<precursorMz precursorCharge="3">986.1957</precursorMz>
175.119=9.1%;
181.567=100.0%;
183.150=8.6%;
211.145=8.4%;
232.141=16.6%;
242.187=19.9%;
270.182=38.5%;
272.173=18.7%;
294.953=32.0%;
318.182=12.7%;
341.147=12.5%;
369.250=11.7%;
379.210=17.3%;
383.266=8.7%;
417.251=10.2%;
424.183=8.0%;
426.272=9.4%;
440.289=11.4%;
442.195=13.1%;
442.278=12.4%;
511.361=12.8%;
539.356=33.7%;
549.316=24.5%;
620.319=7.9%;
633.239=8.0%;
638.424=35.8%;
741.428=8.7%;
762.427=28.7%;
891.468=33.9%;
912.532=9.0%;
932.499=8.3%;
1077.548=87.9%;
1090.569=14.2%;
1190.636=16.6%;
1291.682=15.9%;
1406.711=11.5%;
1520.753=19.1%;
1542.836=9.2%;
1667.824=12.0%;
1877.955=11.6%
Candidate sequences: {"K[Acetyl]VIGVVPQDTPLFNDTIWENVK[Acetyl]FGR": "probable, 90%"}
Modified residues: acetylation on K1 and acetylation on K22
Calculated monoisotopic mass: 2955.5494 Da
Precursor mass error: +5.3 ppm
Bonds covered: 18 of 24
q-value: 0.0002
Protein match: Iron-sulfur clusters transporter ATM1, mitochondrial (ATM1, P40416)
Species: Saccharomyces cerevisiae
Observed mass: 2955.565 Da
Interpreted peaks: y1 (175.12), PL-CO internal (183.15), PL internal (211.15), y2 (232.14), a2 (242.19), b2 (270.18), K[Acetyl]F internal (318.18), PQD internal (341.15), VIGV internal (369.25), y3 (379.21), b3 (383.27), VK[Acetyl]F internal (417.25), b4 (440.29), PQDT internal (442.20), a5 (511.36), b5 (539.36), y4 (549.32), b6 (638.42), y6 (762.43), y7 (891.47), y8 (1077.55), y9 (1190.64), y10 (1291.68), y11 (1406.71), y12 (1520.75), y13 (1667.82), y15 (1877.96)

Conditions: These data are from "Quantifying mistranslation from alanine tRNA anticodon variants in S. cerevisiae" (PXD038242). The sample under study is from Saccharomyces cerevisiae. Experimental condition: material: cells; medium: medium lacking leucine and uracil. Enzyme used for proteolysis: trypsin. Acquired on Orbitrap Eclipse with HCD.